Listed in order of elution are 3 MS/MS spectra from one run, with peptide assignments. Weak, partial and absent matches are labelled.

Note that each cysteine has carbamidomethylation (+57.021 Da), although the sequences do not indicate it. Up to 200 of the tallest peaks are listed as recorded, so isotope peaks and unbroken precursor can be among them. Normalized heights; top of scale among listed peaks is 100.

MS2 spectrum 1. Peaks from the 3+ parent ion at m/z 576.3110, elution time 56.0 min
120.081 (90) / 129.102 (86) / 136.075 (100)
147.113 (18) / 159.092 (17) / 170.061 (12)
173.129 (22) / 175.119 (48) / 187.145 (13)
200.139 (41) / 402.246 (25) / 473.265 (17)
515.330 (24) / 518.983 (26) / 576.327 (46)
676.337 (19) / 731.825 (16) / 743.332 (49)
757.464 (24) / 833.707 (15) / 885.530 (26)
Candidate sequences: {"DDLRDQVQK(+114.04)LVQR": "very strong"}
Fragment annotation: 175.119 = y1; 402.246 = y3; 515.330 = y4; 757.464 = y5; 885.530 = y6; 743.332 = b6

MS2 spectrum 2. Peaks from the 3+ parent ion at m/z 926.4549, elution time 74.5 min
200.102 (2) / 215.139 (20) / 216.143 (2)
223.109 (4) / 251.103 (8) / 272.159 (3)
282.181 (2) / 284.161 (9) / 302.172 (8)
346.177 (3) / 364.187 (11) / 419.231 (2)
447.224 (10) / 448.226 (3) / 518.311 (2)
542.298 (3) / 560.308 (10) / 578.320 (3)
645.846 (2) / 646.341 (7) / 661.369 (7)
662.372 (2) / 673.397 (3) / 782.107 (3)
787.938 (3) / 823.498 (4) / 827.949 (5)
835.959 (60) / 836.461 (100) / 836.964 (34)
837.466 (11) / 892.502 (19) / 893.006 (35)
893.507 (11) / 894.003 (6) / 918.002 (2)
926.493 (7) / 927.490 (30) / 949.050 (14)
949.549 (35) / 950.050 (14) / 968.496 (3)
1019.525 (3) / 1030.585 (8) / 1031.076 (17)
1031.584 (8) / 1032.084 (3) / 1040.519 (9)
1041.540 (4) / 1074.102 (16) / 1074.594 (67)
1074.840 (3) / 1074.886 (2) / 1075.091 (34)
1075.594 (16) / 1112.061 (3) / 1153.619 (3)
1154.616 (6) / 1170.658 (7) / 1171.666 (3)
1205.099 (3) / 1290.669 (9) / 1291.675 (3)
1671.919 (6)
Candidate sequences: unassigned

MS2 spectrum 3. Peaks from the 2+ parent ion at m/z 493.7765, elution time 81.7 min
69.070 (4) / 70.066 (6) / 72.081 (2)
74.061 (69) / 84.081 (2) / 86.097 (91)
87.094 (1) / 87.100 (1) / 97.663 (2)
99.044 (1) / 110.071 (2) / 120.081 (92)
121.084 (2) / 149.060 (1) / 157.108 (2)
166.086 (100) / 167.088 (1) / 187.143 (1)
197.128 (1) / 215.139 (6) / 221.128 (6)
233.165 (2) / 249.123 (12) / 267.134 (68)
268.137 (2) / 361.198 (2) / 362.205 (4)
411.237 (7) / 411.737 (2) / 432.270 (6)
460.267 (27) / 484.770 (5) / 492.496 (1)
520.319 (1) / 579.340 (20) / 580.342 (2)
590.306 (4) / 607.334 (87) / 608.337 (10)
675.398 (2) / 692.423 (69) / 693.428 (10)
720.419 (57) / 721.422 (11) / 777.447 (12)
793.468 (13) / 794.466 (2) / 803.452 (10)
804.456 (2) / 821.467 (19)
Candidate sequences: unassigned

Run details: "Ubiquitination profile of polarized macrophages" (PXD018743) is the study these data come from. Sample: Mus musculus. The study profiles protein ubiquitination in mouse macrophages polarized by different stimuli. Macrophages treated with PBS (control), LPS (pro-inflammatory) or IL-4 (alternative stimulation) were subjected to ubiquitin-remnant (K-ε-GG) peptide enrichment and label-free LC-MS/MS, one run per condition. The sample: material: macrophages; treatment: vehicle (PBS); extract: K-ε-GG ubiquitin remnant peptide enrichment. Digestion protease: trypsin. Instrument = Q Exactive; fragmentation = HCD.